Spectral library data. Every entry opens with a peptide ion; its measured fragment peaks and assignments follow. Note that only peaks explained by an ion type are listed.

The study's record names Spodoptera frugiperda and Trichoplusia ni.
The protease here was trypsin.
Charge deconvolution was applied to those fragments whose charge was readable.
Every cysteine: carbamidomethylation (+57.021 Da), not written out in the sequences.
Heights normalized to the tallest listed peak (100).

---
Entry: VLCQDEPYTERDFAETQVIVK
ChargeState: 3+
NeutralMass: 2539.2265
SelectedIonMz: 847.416
productMz: [120.0810, 129.1024, 130.0864, 133.0432, 136.0756, 147.1129, 185.1650, 213.1598, 228.1707, 230.1138, 244.0944, 246.1813, 261.1241, 274.1223, 289.0963, 329.1830, 359.2654, 373.1357, 373.1904, 404.1224, 458.3327, 502.2259, 533.1659, 687.4417, 1305.7223, 1535.8107, 1795.9215, 1906.9583, 1924.9680, 2039.9904, 2151.0264, 2168.0488, 2310.0652, 2328.0815]
intensity: [10, 28, 18, 77, 8, 41, 100, 40, 6, 14, 5, 41, 6, 13, 33, 7, 24, 6, 17, 24, 10, 13, 13, 7, 6, 7, 82, 11, 30, 47, 27, 24, 14, 33]
ann: ["immonium F", "y1-H2O", "y1-NH3", "immonium C(cam)", "immonium Y", "y1", "a2", "b2", "y2-H2O", "TQ internal", "QD internal", "y2", "PY internal", "LC internal", "CQ internal", "TQV internal", "y3", "QDE internal", "b3", "CQD internal", "y4", "TERD internal", "CQDE internal", "y6", "y11", "y13", "y15", "y16-H2O", "y16", "y17", "y18-NH3", "y18", "y19-H2O", "y19"]
Confidence in the match: very strong

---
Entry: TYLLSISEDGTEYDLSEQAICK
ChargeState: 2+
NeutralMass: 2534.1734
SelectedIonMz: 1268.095
productMz: [129.1024, 130.0861, 133.0430, 136.0756, 147.1128, 173.1288, 199.1802, 201.1236, 217.0820, 227.1759, 237.1234, 249.1588, 265.1185, 277.1553, 289.1331, 290.1174, 296.1968, 307.1439, 314.2062, 332.1085, 360.1920, 378.2021, 390.2382, 416.1778, 420.2276, 491.2670, 560.3082, 578.3203, 602.3011, 619.3232, 673.3947, 748.3672, 835.3980, 948.4872, 1063.5098, 1226.5677, 1227.5815, 1355.6099, 1513.6753, 1628.7075, 1844.7855, 2044.9135]
intensity: [7, 3, 4, 13, 7, 5, 4, 9, 4, 6, 41, 4, 100, 9, 5, 3, 11, 40, 6, 3, 7, 62, 3, 5, 16, 18, 20, 7, 8, 12, 3, 12, 21, 8, 11, 6, 7, 7, 11, 3, 17, 3]
ann: ["y1-H2O", "y1-NH3", "immonium C(cam)", "immonium Y", "y1", "LS-CO internal", "LL-CO internal", "LS internal", "SE internal", "LL internal", "a2", "YL-CO internal", "b2", "YL internal", "y2-H2O", "y2-NH3", "LLS-H2O internal", "y2", "LLS internal", "SED internal", "b3-H2O", "b3", "YLL internal", "SEQA internal", "y3", "y4", "b5-H2O", "b5", "y5-NH3", "y5", "b6-H2O", "y6", "y7", "y8", "y9", "y10", "y10 isotope", "y11", "y13", "y14", "y16", "b18"]
Confidence in the match: strong

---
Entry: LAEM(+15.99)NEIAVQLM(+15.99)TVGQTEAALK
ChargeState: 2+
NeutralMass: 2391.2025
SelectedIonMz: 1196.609
productMz: [129.1024, 147.1129, 185.1287, 244.0936, 259.0750, 260.1972, 262.0857, 277.0854, 314.1719, 331.2340, 348.1223, 357.1775, 373.1180, 391.1285, 402.2715, 461.2056, 520.1711, 531.3144, 558.2251, 575.2487, 632.3629, 640.2901, 676.2964, 686.2756, 687.2648, 704.2908, 760.4191, 817.4474, 888.4094, 916.5144, 987.4825, 1017.5593, 1100.5938, 1164.5946, 1213.6771, 1277.6754, 1341.7408, 1388.7145, 1405.7336, 1511.8418, 1575.8408, 1624.9331]
intensity: [16, 19, 21, 20, 13, 22, 26, 23, 25, 22, 19, 20, 19, 42, 30, 18, 16, 17, 24, 24, 35, 26, 11, 12, 33, 55, 12, 100, 17, 25, 14, 37, 29, 32, 28, 30, 31, 11, 36, 44, 38, 14]
ann: ["y1-H2O", "y1", "b2", "NE internal", "EM(+15.99)-H2O internal", "y2", "M(+15.99)N internal", "EM(+15.99) internal", "b3", "y3", "AEM(+15.99) internal", "NEI internal", "EM(+15.99)N-H2O internal", "EM(+15.99)N internal", "y4", "b4", "EM(+15.99)NE internal", "y5", "b5-NH3", "b5", "y6", "b6-CH4SO", "a6", "b6-H2O", "b6-NH3", "b6", "y7", "y8", "b8", "y9", "b9", "y10", "y11-CH4SO", "y11", "y12-CH4SO", "y12", "y13-CH4SO", "y13-NH3", "y13", "y15-CH4SO", "y15", "y16-CH4SO"]
Confidence in the match: very strong

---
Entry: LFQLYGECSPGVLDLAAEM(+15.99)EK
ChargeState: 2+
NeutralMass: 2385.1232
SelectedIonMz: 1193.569
productMz: [120.0808, 129.1023, 136.0753, 147.1127, 155.0812, 187.0711, 214.1548, 233.1646, 242.1497, 254.1493, 258.1449, 261.1597, 276.1330, 300.1548, 347.1015, 350.1342, 359.1917, 367.2336, 389.2182, 405.2152, 423.1898, 474.3073, 482.2615, 488.2364, 502.3019, 559.2713, 623.2678, 630.3089, 694.3043, 743.3929, 807.3913, 858.4187, 922.4152, 971.5016, 1035.5006, 1191.5768, 1224.6467, 1288.6443, 1311.6788, 1375.6729, 1471.7046, 1535.7025, 1657.7747, 1721.7728]
intensity: [22, 7, 21, 7, 4, 5, 13, 29, 15, 5, 6, 34, 28, 5, 5, 11, 10, 5, 100, 9, 17, 4, 14, 7, 16, 16, 27, 16, 20, 17, 18, 13, 14, 14, 14, 6, 36, 32, 10, 9, 8, 7, 17, 11]
ann: ["immonium F", "y1-H2O", "immonium Y", "y1", "PG internal", "GE internal", "QL-CO internal", "a2", "QL internal", "PGV internal", "y2-H2O", "b2", "FQ internal", "DLA internal", "GEC internal", "YGE internal", "y3-CH4SO", "PGVL internal", "b3", "QLY internal", "y3", "a4", "PGVLD internal", "y4-CH4SO", "b4", "y10-NH3++", "y5", "y6-CH4SO", "y6", "y7-CH4SO", "y7", "y8-CH4SO", "y8", "y9-CH4SO", "y9", "y11", "y12-CH4SO", "y12", "y13-CH4SO", "y13", "y14-CH4SO", "y14", "y16-CH4SO", "y16"]
Confidence in the match: very strong

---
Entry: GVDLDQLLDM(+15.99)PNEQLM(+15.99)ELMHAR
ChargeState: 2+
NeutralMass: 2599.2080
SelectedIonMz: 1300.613
productMz: [129.1023, 157.0971, 175.1189, 246.1561, 272.1239, 341.1454, 342.2017, 344.1464, 357.1764, 357.2140, 383.2151, 385.2102, 470.2609, 482.2247, 496.2409, 500.2344, 514.2542, 610.2869, 611.2657, 627.3370, 628.2986, 723.3676, 724.3517, 741.3776, 756.3826, 839.4234, 952.4986, 969.4916, 1080.5563, 1420.6978, 1484.7002, 1567.7325, 1795.8514]
intensity: [19, 12, 40, 32, 50, 9, 8, 21, 36, 8, 43, 19, 15, 10, 9, 19, 31, 9, 10, 15, 11, 13, 16, 16, 20, 16, 16, 9, 14, 100, 52, 28, 11]
ann: ["a2", "b2", "y1", "y2", "b3", "PNE internal", "LLD internal", "DLD internal", "LDQ internal", "a4", "y3", "b4", "LDQL internal", "b5-H2O", "y4-H2O", "b5", "y4", "b6-H2O", "b6-NH3", "y5", "b6", "b7-H2O", "b7-NH3", "b7", "y6", "y7-CH4SO", "y8-CH4SO", "b9", "y9-CH4SO", "y12-CH4SO", "y12", "y13-CH4SO", "y15-CH4SO"]
Confidence in the match: very strong

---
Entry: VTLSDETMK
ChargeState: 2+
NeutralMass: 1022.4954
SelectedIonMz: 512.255
productMz: [129.1024, 130.0865, 147.1129, 173.1287, 183.1130, 201.1235, 278.1536, 332.1081, 346.1231, 379.2005, 433.1566, 490.2320, 508.2439, 623.2684, 710.3013, 823.3865, 924.4348]
intensity: [61, 27, 44, 100, 31, 56, 26, 10, 10, 32, 15, 12, 21, 16, 70, 59, 33]
ann: ["y1-H2O", "y1-NH3", "y1", "a2", "b2-H2O", "b2", "y2", "SDE internal", "DET internal", "y3", "SDET internal", "y4-H2O", "y4", "y5", "y6", "y7", "y8"]
Confidence in the match: very strong